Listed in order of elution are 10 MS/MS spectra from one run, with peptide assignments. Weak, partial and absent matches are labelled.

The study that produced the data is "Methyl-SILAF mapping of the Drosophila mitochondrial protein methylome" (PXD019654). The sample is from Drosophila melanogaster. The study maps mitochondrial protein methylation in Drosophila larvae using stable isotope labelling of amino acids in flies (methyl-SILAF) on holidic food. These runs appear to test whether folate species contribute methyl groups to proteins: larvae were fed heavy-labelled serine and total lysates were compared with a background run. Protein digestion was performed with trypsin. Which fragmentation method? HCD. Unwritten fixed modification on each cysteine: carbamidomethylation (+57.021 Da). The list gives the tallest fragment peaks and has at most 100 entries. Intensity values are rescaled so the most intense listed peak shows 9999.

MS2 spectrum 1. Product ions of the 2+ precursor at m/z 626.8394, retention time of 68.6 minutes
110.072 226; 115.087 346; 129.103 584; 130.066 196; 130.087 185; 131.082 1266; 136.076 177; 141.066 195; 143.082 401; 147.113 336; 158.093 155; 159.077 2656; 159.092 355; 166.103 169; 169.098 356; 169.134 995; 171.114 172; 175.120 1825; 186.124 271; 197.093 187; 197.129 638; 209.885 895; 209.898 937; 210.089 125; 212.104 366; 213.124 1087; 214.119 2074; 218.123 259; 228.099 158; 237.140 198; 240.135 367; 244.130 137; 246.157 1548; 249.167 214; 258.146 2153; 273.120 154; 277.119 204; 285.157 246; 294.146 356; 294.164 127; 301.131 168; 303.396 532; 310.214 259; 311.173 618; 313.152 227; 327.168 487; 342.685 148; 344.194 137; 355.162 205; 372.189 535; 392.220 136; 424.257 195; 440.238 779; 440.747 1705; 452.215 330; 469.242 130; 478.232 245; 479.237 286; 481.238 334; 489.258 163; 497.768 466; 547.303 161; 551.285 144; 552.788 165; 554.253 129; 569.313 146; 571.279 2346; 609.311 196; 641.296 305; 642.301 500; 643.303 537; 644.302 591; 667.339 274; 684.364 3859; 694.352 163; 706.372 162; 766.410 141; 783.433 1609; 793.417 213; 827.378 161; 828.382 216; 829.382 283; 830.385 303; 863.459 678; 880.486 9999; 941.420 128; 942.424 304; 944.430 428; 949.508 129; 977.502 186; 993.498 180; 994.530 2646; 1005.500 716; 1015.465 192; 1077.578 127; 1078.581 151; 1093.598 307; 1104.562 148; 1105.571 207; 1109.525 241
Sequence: SAVNPVLMQHR picked at isotope +1
Conf.: high
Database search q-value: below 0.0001; Neutral mass: 1251.664 Da (M+1 peak)
Fragment annotation: 110.072 = H immonium, 131.082 = a2+, 141.066 = b2-H2O+, 158.093 = y1-NH3+, 159.077 = b2+, 169.134 = int PV-CO, 171.114 = int AV, 175.120 = y1+, 186.124 = int VN-CO, 197.129 = int PV, 212.104 = int NP, 214.119 = int VN, 240.135 = b3-H2O+, 258.146 = b3+, 285.157 = int AVN, 310.214 = int PVL, 311.173 = int VNP, 342.685 = y5++, 344.194 = a4+, 355.162 = b4-NH3+, 372.189 = b4+, 392.220 = y6++, 424.257 = int NPVL, 440.238 = y3+, 440.747 = y7++, 452.215 = b5-NH3+, 469.242 = b5+, 489.258 = y8-NH3++, 497.768 = y8++, 547.303 = y9++, 551.285 = b6-NH3+, 554.253 = y4-NH3+, 569.313 = int PVLMQ, 571.279 = y4+, 667.339 = y5-NH3+, 684.364 = y5+, 706.372 = int PVLMQH, 766.410 = y6-NH3+, 783.433 = y6+, 863.459 = y7-NH3+, 880.486 = y7+, 977.502 = y8-NH3+, 994.530 = y8+, 1093.598 = y9+

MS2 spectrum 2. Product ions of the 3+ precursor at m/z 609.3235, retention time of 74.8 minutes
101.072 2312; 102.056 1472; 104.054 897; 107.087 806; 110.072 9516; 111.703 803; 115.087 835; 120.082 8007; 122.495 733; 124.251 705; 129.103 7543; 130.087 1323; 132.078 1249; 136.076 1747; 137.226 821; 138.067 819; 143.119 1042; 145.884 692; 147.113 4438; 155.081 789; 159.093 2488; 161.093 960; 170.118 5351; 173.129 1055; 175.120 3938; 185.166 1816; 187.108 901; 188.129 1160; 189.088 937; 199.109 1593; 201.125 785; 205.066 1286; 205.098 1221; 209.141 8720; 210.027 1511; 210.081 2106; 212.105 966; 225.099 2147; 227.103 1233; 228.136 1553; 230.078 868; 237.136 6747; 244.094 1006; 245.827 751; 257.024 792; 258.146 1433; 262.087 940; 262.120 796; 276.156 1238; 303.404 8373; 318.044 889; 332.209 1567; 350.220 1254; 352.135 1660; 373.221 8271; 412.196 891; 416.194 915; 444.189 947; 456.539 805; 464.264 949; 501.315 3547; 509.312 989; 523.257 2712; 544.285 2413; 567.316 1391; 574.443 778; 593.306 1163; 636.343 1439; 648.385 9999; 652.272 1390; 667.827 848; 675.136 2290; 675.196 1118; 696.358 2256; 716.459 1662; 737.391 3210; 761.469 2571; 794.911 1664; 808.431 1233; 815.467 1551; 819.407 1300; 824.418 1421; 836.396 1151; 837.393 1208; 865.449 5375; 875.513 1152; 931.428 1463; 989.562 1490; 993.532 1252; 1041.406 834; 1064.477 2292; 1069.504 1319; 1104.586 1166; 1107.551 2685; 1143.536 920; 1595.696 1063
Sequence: HVLNEQDNNIFKPTR picked at isotope +1
Conf.: high
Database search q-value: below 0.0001; Neutral mass: 1824.949 Da (M+1 peak)
Fragment annotation: 101.072 = Q immonium, 102.056 = E immonium, 110.072 = H immonium, 120.082 = F immonium, 175.120 = y1+, 209.141 = a2+, 237.136 = b2+, 332.209 = b3-H2O+, 350.220 = b3+, 373.221 = y3+, 464.264 = b4+, 501.315 = y4+, 544.285 = y9-NH3++, 593.306 = b5+, 648.385 = y5+, 761.469 = y6+, 794.911 = y13++, 836.396 = b7+, 837.393 = b7+ isotope, 875.513 = y7+, 989.562 = y8+, 1064.477 = b9+, 1104.586 = y9+

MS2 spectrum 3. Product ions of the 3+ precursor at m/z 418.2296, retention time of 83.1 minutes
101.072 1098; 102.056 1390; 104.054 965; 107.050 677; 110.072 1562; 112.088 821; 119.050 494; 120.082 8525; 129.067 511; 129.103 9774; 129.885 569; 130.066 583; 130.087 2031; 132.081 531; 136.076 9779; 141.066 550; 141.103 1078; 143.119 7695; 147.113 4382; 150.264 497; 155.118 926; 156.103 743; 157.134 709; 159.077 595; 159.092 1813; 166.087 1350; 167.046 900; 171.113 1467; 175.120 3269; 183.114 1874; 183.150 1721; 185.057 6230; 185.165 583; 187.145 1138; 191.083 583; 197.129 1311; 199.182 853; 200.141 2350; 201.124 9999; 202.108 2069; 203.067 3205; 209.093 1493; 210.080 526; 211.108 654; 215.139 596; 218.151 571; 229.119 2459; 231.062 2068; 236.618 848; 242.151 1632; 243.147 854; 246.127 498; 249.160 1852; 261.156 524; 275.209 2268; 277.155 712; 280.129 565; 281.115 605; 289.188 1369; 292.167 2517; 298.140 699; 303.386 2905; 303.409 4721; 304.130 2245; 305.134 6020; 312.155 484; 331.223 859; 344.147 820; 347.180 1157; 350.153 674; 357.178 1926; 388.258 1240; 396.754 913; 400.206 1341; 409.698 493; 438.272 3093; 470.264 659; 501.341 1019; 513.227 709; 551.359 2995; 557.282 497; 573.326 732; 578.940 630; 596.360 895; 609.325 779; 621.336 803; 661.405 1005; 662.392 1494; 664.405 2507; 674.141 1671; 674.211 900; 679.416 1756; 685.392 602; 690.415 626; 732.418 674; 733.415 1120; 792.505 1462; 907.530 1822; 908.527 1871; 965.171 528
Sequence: DDIDIQIYKK picked at isotope +2
Conf.: high
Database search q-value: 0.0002; Neutral mass: 1251.667 Da (M+2 peak)
Fragment annotation: 101.072 = Q immonium, 129.103 = y1-H2O+, 130.087 = y1-NH3+, 136.076 = Y immonium, 147.113 = y1+, 203.067 = a2+, 231.062 = b2+, 275.209 = y2+, 344.147 = b3+, 357.178 = int DIQ, 396.754 = y6++, 438.272 = y3+, 470.264 = int IDIQ, 551.359 = y4+, 662.392 = y5-NH3+, 679.416 = y5+, 792.505 = y6+, 907.530 = y7+, 908.527 = y7+ isotope

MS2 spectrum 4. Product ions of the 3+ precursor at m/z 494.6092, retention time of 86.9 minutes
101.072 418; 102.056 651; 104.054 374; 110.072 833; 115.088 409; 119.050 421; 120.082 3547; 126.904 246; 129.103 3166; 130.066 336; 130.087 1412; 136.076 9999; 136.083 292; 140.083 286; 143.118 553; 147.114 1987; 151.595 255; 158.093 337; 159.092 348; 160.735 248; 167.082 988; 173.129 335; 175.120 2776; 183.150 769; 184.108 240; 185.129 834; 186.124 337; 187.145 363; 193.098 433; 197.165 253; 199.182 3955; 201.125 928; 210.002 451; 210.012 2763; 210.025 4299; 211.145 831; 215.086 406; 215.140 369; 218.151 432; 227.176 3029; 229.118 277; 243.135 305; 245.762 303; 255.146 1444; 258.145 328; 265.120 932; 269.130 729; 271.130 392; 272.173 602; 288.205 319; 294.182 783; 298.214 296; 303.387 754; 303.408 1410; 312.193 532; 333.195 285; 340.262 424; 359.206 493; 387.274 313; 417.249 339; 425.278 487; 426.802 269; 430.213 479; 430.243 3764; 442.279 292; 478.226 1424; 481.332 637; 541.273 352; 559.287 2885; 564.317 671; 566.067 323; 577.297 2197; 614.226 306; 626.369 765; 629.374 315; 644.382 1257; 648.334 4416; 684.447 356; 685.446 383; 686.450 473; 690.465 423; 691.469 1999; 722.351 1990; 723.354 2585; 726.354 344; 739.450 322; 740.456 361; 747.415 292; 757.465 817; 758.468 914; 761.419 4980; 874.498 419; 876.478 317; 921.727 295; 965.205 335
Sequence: FGKPLTIYEASPR picked at isotope +3
Conf.: high
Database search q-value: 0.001; Neutral mass: 1480.806 Da (M+3 peak)
Fragment annotation: 102.056 = E immonium, 120.082 = F immonium, 136.076 = Y immonium, 158.093 = y1-NH3+, 175.120 = y1+, 255.146 = y2-NH3+, 272.173 = y2+, 294.182 = int PLT-H2O, 312.193 = int PLT, 333.195 = b3+, 359.206 = y3+, 425.278 = int PLTI, 430.243 = b4+, 541.273 = y5-H2O+, 559.287 = y5+, 626.369 = b6-H2O+, 644.382 = b6+, 722.351 = y6+, 723.354 = y6+ isotope, 739.450 = b7-H2O+, 740.456 = b7-H2O+ isotope, 757.465 = b7+, 758.468 = b7+ isotope

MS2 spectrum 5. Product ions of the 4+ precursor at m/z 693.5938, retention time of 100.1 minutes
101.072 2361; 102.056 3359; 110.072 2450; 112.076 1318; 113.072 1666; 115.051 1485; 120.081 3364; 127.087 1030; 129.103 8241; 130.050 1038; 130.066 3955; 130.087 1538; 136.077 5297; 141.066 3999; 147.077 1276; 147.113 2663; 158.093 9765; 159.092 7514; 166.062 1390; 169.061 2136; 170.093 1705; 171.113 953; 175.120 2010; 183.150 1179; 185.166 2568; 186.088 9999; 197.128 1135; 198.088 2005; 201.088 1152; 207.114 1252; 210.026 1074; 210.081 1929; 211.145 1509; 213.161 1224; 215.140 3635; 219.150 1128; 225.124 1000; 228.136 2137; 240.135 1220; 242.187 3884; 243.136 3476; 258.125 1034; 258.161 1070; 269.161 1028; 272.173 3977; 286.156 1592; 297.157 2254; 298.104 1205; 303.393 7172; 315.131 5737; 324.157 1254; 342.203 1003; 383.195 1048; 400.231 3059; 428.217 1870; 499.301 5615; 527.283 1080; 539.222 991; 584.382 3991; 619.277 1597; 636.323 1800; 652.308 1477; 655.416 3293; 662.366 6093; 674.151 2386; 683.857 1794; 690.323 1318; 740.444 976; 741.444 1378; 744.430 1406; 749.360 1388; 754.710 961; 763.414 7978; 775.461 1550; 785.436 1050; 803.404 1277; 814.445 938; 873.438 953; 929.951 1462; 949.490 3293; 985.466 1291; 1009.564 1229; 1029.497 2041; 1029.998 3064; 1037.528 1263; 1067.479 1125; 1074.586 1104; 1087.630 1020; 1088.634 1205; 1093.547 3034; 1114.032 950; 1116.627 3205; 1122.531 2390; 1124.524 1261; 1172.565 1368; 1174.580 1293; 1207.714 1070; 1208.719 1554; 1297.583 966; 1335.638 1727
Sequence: NAELVWAQEEHKNQGSWTYVQPR picked at isotope +1
Conf.: high
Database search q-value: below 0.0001; Neutral mass: 2770.346 Da (M+1 peak)
Fragment annotation: 101.072 = Q immonium, 102.056 = E immonium, 110.072 = H immonium, 136.077 = Y immonium, 158.093 = a2+, 159.092 = W immonium, 169.061 = b2-NH3+, 175.120 = y1+, 186.088 = b2+, 272.173 = y2+, 298.104 = b3-NH3+, 315.131 = b3+, 342.203 = int ELV, 400.231 = y3+, 428.217 = b4+, 499.301 = y4+, 527.283 = b5+, 662.366 = y5+, 763.414 = y6+, 929.951 = y15++, 949.490 = y7+, 985.466 = y16-NH3++, 1029.497 = y17++, 1029.998 = y17++ isotope, 1093.547 = y9+, 1114.032 = y18-NH3++, 1122.531 = y18++, 1335.638 = y11+

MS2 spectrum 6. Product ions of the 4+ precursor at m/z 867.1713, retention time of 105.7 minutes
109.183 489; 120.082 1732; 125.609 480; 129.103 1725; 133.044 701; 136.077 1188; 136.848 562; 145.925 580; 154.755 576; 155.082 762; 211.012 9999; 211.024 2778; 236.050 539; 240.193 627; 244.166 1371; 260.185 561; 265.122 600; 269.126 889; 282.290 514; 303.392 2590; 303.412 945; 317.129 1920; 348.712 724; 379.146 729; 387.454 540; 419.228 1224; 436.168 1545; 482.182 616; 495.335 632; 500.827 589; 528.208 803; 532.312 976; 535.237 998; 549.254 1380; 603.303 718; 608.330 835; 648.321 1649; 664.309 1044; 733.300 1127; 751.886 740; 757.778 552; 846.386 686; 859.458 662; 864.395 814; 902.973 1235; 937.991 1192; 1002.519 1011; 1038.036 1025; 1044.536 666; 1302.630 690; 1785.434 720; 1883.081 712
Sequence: VGCFALSEPGNGSDAGAASTIATDKGDHFVLNGTK picked at isotope +1
Conf.: medium
Could also be: VGCFALSEPGN(deam)GSDAGAASTIATDKGDHFVLNGTK - very low
The 1 Da shift has two readings: isotope or deamidation.
Neutral mass: 3464.656 Da (M+1 peak)
Fragment annotation (best match): 120.082 = F immonium, 129.103 = a2+, 133.044 = C(cam) immonium, 269.126 = int PGN, 317.129 = b3+, 379.146 = int CFA, 419.228 = y4+, 436.168 = int GCFA, 528.208 = int PGNGSD, 532.312 = y5+, 535.237 = b5+, 608.330 = y11++, 648.321 = b6+, 751.886 = y14++, 846.386 = b8-H2O+, 864.395 = b8+, 937.991 = y18++

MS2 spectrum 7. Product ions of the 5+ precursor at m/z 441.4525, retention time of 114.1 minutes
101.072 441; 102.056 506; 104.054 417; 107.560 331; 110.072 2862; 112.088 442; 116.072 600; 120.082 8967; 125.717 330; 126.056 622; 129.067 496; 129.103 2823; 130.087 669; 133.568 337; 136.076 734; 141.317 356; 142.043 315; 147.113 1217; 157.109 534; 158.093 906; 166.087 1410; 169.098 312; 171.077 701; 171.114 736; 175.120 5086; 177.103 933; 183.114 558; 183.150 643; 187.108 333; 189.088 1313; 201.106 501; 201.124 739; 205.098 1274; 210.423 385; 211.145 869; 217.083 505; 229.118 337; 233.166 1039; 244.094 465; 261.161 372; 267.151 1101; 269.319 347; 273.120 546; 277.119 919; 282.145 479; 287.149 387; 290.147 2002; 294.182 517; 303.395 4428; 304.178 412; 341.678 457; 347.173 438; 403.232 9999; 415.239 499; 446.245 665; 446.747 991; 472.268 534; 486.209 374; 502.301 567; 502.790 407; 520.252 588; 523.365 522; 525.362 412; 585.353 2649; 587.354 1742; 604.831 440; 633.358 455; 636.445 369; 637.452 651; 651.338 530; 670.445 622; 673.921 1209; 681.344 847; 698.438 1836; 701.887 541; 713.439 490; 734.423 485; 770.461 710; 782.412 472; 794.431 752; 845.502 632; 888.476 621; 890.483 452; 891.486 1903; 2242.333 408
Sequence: FRPALIFKEYHANIVLDR picked at isotope +1
Conf.: high
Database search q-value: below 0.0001; Neutral mass: 2202.226 Da (M+1 peak)
Fragment annotation: 102.056 = E immonium, 110.072 = H immonium, 112.088 = R-NH3 immonium, 120.082 = F immonium, 136.076 = Y immonium, 157.109 = y1-H2O+, 158.093 = y1-NH3+, 169.098 = int PA, 175.120 = y1+, 201.124 = int LD-CO, 229.118 = int LD, 233.166 = int IF-CO, 261.161 = int IF, 273.120 = y2-NH3+, 287.149 = b2-NH3+, 290.147 = y2+, 304.178 = b2+, 403.232 = y3+, 472.268 = b4+, 486.209 = int YHAN, 502.301 = y4+, 585.353 = b5+, 633.358 = b10++, 670.445 = a6+, 698.438 = b6+, 701.887 = b11++, 794.431 = b13++, 845.502 = b7+

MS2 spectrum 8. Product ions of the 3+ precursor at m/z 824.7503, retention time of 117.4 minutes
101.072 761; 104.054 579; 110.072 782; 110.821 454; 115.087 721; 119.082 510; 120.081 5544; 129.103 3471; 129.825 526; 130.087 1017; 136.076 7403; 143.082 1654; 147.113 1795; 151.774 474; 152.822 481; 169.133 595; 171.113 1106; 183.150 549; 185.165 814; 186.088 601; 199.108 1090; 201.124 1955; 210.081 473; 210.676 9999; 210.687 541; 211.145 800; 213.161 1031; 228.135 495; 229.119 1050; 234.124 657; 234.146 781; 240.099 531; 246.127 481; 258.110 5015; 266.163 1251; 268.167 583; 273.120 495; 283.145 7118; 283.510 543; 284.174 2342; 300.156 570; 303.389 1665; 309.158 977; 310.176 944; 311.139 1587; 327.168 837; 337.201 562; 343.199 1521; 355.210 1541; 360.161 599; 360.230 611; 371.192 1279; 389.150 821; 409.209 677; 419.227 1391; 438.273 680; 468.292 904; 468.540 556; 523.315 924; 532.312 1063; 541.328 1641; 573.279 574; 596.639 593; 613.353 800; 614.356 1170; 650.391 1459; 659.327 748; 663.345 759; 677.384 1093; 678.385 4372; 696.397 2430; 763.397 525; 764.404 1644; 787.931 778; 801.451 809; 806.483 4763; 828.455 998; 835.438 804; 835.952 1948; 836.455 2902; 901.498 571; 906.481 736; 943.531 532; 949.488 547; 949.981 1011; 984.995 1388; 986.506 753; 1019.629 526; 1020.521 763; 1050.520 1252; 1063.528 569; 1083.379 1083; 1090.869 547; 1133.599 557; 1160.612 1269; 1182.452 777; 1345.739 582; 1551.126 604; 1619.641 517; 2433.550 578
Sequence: AADLMATTYRQDLNAATMLGQSK picked at isotope +2
Conf.: high
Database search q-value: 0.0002; Neutral mass: 2471.229 Da (M+2 peak)
Fragment annotation: 101.072 = Q immonium, 104.054 = M immonium, 115.087 = a2+, 129.103 = y1-H2O+, 130.087 = y1-NH3+, 136.076 = Y immonium, 143.082 = b2+, 147.113 = y1+, 234.146 = y2+, 240.099 = b3-H2O+, 258.110 = b3+, 273.120 = int GQS, 300.156 = int ADL, 343.199 = a4+, 360.161 = int DLM, 371.192 = b4+, 419.227 = y4+, 532.312 = y5+, 573.279 = b6+, 663.345 = y6+, 764.404 = y7+, 835.438 = y8+, 906.481 = y9+, 949.488 = y17++, 984.995 = y18++, 1020.521 = y10+, 1050.520 = y19++, 1133.599 = y11+

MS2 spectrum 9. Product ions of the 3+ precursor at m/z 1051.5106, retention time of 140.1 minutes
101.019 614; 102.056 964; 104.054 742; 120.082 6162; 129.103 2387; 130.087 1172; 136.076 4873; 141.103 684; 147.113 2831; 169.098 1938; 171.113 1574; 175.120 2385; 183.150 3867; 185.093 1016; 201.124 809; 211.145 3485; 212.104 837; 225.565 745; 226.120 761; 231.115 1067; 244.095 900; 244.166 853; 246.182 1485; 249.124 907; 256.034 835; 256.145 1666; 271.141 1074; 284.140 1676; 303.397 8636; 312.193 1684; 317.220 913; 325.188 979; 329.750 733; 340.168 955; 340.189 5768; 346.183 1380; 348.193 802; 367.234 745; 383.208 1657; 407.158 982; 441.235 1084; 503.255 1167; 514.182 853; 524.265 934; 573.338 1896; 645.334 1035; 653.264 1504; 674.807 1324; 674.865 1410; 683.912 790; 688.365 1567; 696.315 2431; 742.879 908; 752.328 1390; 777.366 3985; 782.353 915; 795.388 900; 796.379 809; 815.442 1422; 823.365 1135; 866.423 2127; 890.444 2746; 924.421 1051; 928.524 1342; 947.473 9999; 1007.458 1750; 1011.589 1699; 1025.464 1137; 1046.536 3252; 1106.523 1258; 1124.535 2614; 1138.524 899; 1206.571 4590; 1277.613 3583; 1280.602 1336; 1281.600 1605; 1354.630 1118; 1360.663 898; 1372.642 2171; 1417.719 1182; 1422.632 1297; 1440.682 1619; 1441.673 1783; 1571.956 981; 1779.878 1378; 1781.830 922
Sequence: MDYKDVATTVFTPLEYACVGLSEEDAVK picked at isotope +1
Conf.: high
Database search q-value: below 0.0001; Neutral mass: 3151.510 Da (M+1 peak)
Fragment annotation: 102.056 = E immonium, 104.054 = M immonium, 120.082 = F immonium, 129.103 = y1-H2O+, 130.087 = y1-NH3+, 136.076 = Y immonium, 147.113 = y1+, 171.113 = int VA, 183.150 = int PL-CO, 201.124 = int TV, 211.145 = int PL, 231.115 = int FT-H2O, 246.182 = y2+, 249.124 = int FT, 312.193 = int TPL, 317.220 = y3+, 340.189 = int PLE, 348.193 = int TVF, 441.235 = int TPLE, 503.255 = int PLEY, 653.264 = b5+, 752.328 = b6+, 777.366 = y7+, 823.365 = b7+, 890.444 = y8+, 924.421 = b8+, 947.473 = y9+, 1007.458 = b9-H2O+, 1025.464 = b9+, 1046.536 = y10+, 1106.523 = b10-H2O+, 1124.535 = b10+, 1206.571 = y11+, 1277.613 = y12+, 1354.630 = b12-H2O+, 1372.642 = b12+, 1440.682 = y13+, 1779.878 = y16+

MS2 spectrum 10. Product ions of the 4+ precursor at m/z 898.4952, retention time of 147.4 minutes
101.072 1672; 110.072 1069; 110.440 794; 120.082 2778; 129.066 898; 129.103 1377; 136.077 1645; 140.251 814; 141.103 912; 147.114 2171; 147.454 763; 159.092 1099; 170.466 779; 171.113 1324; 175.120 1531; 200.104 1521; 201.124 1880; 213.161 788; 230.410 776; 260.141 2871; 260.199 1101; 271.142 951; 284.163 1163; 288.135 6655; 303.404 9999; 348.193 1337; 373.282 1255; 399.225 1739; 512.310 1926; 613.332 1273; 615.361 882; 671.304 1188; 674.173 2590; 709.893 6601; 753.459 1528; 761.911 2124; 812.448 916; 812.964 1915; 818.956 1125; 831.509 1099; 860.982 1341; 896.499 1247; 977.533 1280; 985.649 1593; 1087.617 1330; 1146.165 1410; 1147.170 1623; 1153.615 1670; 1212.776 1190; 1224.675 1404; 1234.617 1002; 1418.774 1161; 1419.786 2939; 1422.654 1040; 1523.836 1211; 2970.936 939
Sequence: LGEVILQADDVAQAVLYALSTPPHTQVEQITLR picked at isotope +2
Conf.: fairly high
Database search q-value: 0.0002; Neutral mass: 3589.952 Da (M+2 peak)
Fragment annotation: 101.072 = Q immonium, 110.072 = H immonium, 136.077 = Y immonium, 171.113 = b2+, 175.120 = y1+, 271.142 = int AQA, 348.193 = int LYA, 399.225 = b4+, 512.310 = b5+, 709.893 = y12++, 753.459 = b7+, 977.533 = y17++, 1087.617 = y9+, 1153.615 = b11+, 1224.675 = y10+, 1418.774 = y12+, 1419.786 = y12+ isotope